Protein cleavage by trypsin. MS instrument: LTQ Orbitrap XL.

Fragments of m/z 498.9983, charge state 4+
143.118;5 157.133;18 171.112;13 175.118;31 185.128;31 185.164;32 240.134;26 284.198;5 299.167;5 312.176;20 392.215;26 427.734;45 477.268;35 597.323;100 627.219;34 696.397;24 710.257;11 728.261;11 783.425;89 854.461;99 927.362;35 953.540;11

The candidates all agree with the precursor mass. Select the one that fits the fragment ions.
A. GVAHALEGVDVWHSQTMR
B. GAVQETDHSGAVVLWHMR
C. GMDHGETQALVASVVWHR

Answer: C

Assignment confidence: 99%
Fragment annotation: 175.118 y1, 312.176 y2, 597.323 y4, 299.167 y4^2, 696.397 y5, 783.425 y6, 392.215 y6^2, 854.461 y7, 427.734 y7^2, 477.268 y8^2, 627.219 b6, 728.261 b7, 927.362 b9, 710.257 b7-18, 143.118 int(VA-28), 157.133 int(AL-28), 171.112 int(VA), 185.128 int(AL), 284.198 int(ALV)